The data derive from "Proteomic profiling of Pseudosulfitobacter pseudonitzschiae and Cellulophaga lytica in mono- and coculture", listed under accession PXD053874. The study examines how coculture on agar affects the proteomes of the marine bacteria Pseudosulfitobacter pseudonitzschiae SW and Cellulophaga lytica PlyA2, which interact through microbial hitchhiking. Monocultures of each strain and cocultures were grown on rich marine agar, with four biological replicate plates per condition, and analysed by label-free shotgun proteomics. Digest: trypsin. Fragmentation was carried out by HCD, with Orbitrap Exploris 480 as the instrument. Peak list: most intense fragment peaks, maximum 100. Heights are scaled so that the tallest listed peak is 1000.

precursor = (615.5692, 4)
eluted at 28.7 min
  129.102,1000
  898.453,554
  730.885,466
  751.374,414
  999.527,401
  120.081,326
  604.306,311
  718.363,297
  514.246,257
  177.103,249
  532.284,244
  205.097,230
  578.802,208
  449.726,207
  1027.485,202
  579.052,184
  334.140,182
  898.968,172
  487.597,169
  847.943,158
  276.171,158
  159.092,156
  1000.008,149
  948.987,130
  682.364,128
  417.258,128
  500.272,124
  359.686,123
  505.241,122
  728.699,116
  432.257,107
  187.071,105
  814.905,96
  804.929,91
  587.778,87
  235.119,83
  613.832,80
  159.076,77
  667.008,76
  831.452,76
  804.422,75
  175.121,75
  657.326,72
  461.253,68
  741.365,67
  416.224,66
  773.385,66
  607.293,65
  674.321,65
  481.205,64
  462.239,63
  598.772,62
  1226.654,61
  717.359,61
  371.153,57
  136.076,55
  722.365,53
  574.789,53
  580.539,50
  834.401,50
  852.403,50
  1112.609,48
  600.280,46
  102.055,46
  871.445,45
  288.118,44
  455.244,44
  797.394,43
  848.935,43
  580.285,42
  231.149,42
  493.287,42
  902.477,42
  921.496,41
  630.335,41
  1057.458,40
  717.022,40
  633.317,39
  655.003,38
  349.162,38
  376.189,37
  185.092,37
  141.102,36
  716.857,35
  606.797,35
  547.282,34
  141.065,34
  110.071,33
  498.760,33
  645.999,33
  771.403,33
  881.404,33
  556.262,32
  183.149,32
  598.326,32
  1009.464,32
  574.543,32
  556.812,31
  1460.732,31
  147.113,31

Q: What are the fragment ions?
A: y1 (175.121); y3 (417.258); y4 (532.284); y5 (718.363); y5²⁺ (359.686); y6 (831.452); y6²⁺ (416.224); y7 (902.477); y8 (999.527); y8²⁺ (500.272); y9 (1112.609); y9²⁺ (556.812); y10 (1226.654); y10²⁺ (613.832); y11²⁺ (682.364); y11³⁺ (455.244); y12²⁺ (730.885); y12³⁺ (487.597); y13²⁺ (804.422); y14²⁺ (847.943); y15²⁺ (898.453); y16²⁺ (948.987); y19³⁺ (728.699); y20³⁺ (771.403); y20⁴⁺ (578.802); b2 (276.171); b4 (462.239); b8 (852.403); b12²⁺ (674.321); b13 (1460.732); b15²⁺ (814.905); b16²⁺ (871.445); y12-NH3²⁺ (722.365); b8-H2O (834.401); internal GE-CO (159.076); internal GE (187.071); internal PH (235.119); internal GET (288.118); internal PHN (349.162); internal PHNLPA (630.335); Imm-E (102.055); Imm-H (110.071); Imm-F (120.081); Imm-W (159.092); y20⁴⁺ isotope (579.052); y13²⁺ isotope (804.929)

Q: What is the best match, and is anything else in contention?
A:
* FKGETTTSFPHNLPALWDKNR | very strong, 99%